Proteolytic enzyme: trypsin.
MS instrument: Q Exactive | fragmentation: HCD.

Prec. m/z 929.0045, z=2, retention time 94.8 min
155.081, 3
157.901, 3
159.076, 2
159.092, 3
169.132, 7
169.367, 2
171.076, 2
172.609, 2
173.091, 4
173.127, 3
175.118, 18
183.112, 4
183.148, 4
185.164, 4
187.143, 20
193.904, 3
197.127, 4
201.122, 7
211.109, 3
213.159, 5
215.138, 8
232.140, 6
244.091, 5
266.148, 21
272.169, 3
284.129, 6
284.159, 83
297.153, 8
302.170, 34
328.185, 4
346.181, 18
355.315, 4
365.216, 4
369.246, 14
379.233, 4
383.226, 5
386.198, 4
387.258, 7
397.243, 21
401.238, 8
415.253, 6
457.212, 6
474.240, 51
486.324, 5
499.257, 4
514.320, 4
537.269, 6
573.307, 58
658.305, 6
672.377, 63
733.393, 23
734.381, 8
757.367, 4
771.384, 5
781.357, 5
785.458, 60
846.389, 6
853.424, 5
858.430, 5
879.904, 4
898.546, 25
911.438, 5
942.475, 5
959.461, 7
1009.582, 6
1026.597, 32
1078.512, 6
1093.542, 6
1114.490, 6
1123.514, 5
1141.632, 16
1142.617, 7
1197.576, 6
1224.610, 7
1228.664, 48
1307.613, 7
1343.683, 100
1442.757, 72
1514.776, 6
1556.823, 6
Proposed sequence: LSTIVDSDQIVVLQNGR (95%) / LSTIVDSDQIVLVQNGR (5%)
Modified residues: none; Chemical formula: C79H137N23O28; Calculated monoisotopic mass: 1856.0003 Da; Matched intensity: 65%; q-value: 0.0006; Precursor neutral mass: 1855.994 Da; Order not fixed by the main ion series: L1-S2, V11-L13
Ion assignments (best match):
| m/z | ion |
|---|---|
| 175.12 | y(1) |
| 232.14 | y(2) |
| 346.18 | y(3) |
| 474.24 | y(4) |
| 785.46 | y(7) |
| 898.55 | y(8) |
| 1026.60 | y(9) |
| 1141.63 | y(10) |
| 1228.66 | y(11) |
| 1343.68 | y(12) |
| 1442.76 | y(13) |
| 201.12 | b(2) |
| 302.17 | b(3) |
| 415.25 | b(4) |
| 514.32 | b(5) |
| 959.46 | b(9) |
| 457.21 | y(4)-NH3 |
| 1009.58 | y(9)-NH3 |
| 183.11 | b(2)-H2O |
| 284.16 | b(3)-H2O |
| 397.24 | b(4)-H2O |
| 173.13 | a(2) |
| 387.26 | a(4) |
| 486.32 | a(5) |
| 185.16 | int IV-CO |
| 187.14 | int TI-CO |
| 197.13 | int TI-H2O |
| 213.16 | int IV |
| 215.14 | int TI |
| 244.09 | int DQ |
| 328.19 | int IVD |
| 401.24 | int STIV |